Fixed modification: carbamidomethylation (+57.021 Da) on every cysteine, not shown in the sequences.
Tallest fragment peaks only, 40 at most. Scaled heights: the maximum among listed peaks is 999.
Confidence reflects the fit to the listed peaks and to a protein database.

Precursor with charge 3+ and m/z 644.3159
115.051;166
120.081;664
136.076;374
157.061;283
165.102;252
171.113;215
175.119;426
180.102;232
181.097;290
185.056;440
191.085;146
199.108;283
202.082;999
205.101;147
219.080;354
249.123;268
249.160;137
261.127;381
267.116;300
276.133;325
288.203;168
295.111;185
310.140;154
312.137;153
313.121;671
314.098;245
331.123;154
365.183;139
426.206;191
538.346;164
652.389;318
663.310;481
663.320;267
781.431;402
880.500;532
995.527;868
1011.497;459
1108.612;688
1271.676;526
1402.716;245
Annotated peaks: 202.082 -> b2+, 995.527 -> y8+, 1108.612 -> y9+, 880.500 -> y7+, 1271.676 -> y10+, 185.056 -> b2-NH3+, 175.119 -> y1+, 781.431 -> y6+, 136.076 -> Y immonium, 652.389 -> y5+, 267.116 -> internal-MY-CO, 181.097 -> internal-PT-H2O, 199.108 -> internal-PT, 314.098 -> b3-NH3+, 1402.716 -> y11+, 171.113 -> internal-PT-CO, 295.111 -> internal-MY, 288.203 -> y2+, 538.346 -> y4+, 331.123 -> b3+
Proposed peptide: SNEPTMYLDVENHILR
Confidence in the match: high, 99%
Competing matches: n/a
Molecular formula: C83H131N23O28S
Share of listed intensity explained: 57%
Backbone bonds with an ion: 12 of 15
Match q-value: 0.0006
Neutral mass: 1929.926 Da

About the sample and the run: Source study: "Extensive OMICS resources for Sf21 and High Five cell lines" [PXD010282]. The study covers Spodoptera frugiperda and Trichoplusia ni. Sample details: strain: Sf21; material: cells; extract: tryptic peptides, high pH reversed-phase prefractionated; method: MaxQuant Andromeda peak list, HCD FTMS. Protease: trypsin. Fragments with a clear isotope pattern were recalculated as singly charged ions.